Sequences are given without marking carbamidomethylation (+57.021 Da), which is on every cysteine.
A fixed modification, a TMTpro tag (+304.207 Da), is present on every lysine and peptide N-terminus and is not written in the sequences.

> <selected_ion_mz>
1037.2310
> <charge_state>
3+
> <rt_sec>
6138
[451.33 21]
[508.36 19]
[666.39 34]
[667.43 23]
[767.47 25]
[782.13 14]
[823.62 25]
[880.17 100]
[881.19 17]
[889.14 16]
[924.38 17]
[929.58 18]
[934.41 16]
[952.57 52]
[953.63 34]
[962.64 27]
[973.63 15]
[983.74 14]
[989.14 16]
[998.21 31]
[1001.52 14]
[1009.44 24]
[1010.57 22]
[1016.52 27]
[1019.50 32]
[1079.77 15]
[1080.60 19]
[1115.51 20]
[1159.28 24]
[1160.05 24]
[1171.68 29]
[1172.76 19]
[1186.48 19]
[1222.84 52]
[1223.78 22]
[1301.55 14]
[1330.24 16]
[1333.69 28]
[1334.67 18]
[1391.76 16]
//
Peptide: PIIDSVLEGYNGTIFAYGQTGTGK (confidence 0.90)
Formula: C129[13C]14H223N29[15N]4O43
Monoisotopic mass: 3108.6629 Da
Error: +2.7 ppm
Bonds covered: 12 of 23
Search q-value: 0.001
Protein: Kinesin-like protein KIF3A (KIF3A, Q9Y496)
Protein's organism: Homo sapiens
Measured neutral mass: 3108.671 Da
Order taken from the database: P1-V6, L7-E8, G9-Y10, N11-G12, T13-I14, G18-Q19, G21-T22
Ions assigned: 451.33 [y1]; 508.36 [y2]; 666.39 [y4]; 767.47 [y5]; 782.13 [b12++]; 823.62 [b13-H2O++]; 880.17 [b14-H2O++]; 889.14 [b14++]; 929.58 [b6]; 952.57 [y7]; 953.63 [y7 iso1]; 962.64 [b15++]; 989.14 [b16-H2O++]; 998.21 [b16++]; 1079.77 [b17++]; 1115.51 [y8]; 1171.68 [b8]; 1172.76 [b8 iso1]; 1186.48 [y9]; 1222.84 [b20++]; 1301.55 [b22++]; 1330.24 [b23++]; 1333.69 [y10]; 1334.67 [y10 iso1]; 1391.76 [b10]

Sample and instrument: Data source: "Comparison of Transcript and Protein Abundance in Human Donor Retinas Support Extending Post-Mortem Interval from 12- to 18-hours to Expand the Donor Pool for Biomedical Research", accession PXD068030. The analysed material came from Homo sapiens. Sample conditions: material: retina (macular punch inferior to fovea); mixed in multiplex: post-mortem interval 12 h and 18 h, 7 donors; fraction: high pH fraction 34% acetonitrile. Digestion protease: trypsin. Which instrument and fragmentation? Orbitrap Eclipse and CID. Fragment masses are of low resolution, good to about 0.5 m/z.